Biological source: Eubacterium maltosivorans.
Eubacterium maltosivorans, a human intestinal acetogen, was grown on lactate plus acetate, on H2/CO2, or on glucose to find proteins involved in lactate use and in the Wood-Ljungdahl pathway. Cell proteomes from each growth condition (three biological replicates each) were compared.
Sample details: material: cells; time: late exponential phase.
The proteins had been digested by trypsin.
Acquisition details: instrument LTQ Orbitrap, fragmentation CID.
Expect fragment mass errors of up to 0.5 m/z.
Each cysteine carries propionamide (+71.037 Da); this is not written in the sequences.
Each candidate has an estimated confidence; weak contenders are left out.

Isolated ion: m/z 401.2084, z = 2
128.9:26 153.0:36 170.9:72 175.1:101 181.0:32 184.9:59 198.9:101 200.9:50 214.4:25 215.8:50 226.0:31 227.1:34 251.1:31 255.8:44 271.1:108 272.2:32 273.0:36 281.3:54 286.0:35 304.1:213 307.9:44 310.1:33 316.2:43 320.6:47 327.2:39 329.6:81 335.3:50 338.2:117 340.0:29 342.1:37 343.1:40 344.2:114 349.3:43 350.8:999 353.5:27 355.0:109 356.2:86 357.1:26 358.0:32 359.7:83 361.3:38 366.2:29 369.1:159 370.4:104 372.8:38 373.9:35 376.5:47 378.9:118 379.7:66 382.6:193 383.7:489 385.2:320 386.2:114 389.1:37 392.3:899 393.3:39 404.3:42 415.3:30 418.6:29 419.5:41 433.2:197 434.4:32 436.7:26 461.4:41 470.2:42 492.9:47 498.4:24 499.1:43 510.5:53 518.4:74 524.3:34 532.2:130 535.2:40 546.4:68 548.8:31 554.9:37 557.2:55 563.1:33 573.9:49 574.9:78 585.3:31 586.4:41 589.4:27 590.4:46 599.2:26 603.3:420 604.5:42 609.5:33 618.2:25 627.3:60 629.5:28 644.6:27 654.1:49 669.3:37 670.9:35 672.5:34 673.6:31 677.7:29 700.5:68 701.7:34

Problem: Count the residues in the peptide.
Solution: 7 residues long.

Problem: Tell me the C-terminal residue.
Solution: R, that is, arginine.

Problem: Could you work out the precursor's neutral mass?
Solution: 800.402 Da, from (m/z − 1.00728) × 2.

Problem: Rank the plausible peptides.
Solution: TPGLEER
Assignment confidence: 99%

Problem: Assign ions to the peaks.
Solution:
m/z 175.1: y1
m/z 304.1: y2
m/z 433.2: y3
m/z 603.3: y5
m/z 350.8: y6(2+)
m/z 369.1: b4
m/z 627.3: b6
m/z 585.3: y5-18
m/z 392.3: prec-18(2+)
m/z 604.5: y5+i

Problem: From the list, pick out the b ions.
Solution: b4 and b6.

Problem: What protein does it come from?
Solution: UTP--glucose-1-phosphate uridylyltransferase (galU, A0A4P9CAI6), residues 272 to 278.

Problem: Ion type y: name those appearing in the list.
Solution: y1, y2, y3, y5 and y6.